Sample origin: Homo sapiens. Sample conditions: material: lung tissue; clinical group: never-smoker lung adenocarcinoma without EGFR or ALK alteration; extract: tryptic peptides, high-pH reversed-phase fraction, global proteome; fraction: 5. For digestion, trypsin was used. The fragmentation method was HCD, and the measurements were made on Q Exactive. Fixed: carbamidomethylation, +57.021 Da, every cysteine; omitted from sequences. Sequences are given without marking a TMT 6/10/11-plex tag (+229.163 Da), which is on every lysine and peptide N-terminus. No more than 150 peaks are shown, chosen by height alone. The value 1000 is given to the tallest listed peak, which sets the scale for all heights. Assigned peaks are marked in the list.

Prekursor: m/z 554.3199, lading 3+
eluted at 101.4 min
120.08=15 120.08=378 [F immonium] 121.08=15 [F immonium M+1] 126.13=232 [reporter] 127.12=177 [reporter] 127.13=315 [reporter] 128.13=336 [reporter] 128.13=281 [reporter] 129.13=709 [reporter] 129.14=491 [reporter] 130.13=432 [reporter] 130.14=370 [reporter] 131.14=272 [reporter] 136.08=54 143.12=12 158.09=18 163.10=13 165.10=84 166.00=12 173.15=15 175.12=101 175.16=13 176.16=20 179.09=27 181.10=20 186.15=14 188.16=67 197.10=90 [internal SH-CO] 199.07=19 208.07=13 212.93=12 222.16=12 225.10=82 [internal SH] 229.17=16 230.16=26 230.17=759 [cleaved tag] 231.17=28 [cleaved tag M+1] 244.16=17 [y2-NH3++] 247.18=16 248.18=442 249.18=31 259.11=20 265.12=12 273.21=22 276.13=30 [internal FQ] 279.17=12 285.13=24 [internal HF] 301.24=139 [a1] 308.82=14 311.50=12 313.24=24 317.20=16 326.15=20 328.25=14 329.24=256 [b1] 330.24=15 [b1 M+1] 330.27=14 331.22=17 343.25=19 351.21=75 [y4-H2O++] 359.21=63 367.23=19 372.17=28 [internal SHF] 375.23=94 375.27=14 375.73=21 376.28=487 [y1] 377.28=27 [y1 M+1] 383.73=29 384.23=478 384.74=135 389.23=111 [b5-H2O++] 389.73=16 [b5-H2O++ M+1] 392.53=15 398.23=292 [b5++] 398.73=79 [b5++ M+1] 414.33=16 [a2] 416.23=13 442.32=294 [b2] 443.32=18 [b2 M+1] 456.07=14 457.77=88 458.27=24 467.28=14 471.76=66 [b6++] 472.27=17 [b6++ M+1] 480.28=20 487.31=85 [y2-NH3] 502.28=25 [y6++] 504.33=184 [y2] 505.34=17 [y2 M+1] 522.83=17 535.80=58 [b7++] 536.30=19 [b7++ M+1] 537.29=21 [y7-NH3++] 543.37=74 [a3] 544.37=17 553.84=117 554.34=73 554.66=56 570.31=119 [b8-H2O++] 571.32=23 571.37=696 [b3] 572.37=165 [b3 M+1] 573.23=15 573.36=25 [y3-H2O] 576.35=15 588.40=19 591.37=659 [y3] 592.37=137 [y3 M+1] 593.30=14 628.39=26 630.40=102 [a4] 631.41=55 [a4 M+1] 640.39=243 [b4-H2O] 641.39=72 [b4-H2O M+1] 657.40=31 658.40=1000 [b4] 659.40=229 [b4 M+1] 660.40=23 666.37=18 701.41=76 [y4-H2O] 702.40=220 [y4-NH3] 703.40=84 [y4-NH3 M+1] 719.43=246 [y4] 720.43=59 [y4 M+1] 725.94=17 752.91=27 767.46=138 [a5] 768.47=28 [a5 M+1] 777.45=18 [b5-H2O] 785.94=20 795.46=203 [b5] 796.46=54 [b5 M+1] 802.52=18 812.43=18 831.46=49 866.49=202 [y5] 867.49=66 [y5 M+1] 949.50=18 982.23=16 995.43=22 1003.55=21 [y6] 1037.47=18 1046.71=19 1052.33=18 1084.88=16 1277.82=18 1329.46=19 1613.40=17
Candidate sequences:
- VLESHFQSQK (99%)
Mods: only the fixed ones
Elemental formula: C69[13C]8H123N17[15N]2O21
Calculated mass: 1659.9350 Da
Intensity explained: 80%
Protein: Unconventional myosin-Vc (MYO5C, Q9NQX4)
Position in protein: 1150-1159
Order taken from the database: none